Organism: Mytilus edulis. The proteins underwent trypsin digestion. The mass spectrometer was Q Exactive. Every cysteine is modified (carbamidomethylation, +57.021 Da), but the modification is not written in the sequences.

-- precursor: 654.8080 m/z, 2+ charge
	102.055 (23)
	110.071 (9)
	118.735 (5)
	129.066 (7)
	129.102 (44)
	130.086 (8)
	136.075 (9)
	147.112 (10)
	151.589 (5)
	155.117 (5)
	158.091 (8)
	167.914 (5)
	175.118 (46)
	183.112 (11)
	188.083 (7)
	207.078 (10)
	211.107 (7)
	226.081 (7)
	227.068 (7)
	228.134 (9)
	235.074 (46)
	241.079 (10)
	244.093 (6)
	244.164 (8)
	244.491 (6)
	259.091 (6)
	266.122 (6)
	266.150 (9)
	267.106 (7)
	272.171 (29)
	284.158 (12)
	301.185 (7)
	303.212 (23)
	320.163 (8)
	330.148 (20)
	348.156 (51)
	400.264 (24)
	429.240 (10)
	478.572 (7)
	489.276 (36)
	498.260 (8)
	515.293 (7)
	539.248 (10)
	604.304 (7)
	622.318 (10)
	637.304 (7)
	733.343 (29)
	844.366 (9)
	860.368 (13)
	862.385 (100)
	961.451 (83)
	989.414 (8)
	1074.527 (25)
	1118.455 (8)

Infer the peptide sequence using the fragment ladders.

Neutral mass 1307.601 Da (precursor m/z 654.8080, 2+).

Beginning at water plus a proton (19.018), read the y ions from the C-terminus:
y1 175.118: +156.100 = R
y2 303.212: +128.094 = K
y? 489.276: +186.064 = a gap, perhaps W, or A + D, or E + G
y? 604.304: +115.028 = D
y? 733.343: +129.039 = E
y? 862.385: +129.042 = E
y? 961.451: +99.066 = V
y? 1074.527: +113.076 = L/I
MH+ minus the last y ion: 234.08 = a gap, perhaps A + Y, or F + S, or M(+15.99) + S

In the b series, reading runs from the N-terminus and begins at a proton (1.007):
b2 235.074: +234.067 = a gap, perhaps M(+15.99) + S
b3 348.156: +113.082 = L/I

Reading, N- to C-terminus: <gap 234.067>LVEED<gap 186.064>KR (unresolved stretches are given as masses). Leu and Ile weigh the same, so both are written L.

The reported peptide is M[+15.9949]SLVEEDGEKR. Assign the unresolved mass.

- M[+15.9949]S: calculated 234.067, observed 234.067
- GE: calculated 186.064, observed 186.064
Whole peptide: calculated 1307.603 Da, measured 1307.601.

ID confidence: very high
Ions assigned: {"102.055": "imm. E", "158.091": "y1-NH3", "175.118": "y1", "207.078": "a2", "235.074": "b2", "241.079": "int. EE-H2O", "259.091": "int. EE", "284.158": "b3-CH4SO", "303.212": "y2", "320.163": "a3", "330.148": "b3-H2O", "348.156": "b3", "489.276": "y4", "604.304": "y5", "733.343": "y6", "844.366": "y7-H2O", "862.385": "y7", "961.451": "y8", "1074.527": "y9"}